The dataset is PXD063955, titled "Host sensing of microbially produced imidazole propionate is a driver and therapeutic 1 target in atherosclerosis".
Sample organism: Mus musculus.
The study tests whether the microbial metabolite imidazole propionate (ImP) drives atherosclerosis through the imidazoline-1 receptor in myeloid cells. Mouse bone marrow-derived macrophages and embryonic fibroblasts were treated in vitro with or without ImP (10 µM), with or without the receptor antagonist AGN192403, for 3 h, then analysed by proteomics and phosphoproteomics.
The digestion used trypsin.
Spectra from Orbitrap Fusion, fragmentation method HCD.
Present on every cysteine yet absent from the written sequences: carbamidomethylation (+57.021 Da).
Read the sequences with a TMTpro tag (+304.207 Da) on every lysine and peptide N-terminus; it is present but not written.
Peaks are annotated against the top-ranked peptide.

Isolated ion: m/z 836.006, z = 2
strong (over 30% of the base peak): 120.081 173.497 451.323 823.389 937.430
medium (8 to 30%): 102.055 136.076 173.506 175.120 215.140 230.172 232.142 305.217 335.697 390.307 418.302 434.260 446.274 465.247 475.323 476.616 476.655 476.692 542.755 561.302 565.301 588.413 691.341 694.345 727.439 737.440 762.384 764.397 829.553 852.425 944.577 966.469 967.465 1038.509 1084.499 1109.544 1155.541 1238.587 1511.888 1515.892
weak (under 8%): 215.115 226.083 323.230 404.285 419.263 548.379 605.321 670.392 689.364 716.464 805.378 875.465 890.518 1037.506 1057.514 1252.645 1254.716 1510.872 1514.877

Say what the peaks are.
451.323,y1 +K
727.439,y3 +FE
418.302,b1 +L
475.323,b2 +G
588.413,b3 +I
716.464,b4 +Q
829.553,b5 +L
944.577,b6 +D
390.307,a1
102.055,imm. E
120.081,imm. F
305.217,intact tag

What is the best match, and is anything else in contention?
LGIQLDFEK
Reliability: 99%
Other contenders: n/a
Probably co-isolated: EMEENFALEAANYQDTIGR (3+, m/z 835.73): y1 175.120, y2 232.142, y4 446.274, y5 561.302, b2 565.301, y6 689.364, b3 694.345, b4 823.389, y7 852.425, b5 937.430, y8 966.469, y9 1037.506, b6 1084.499, b7 1155.541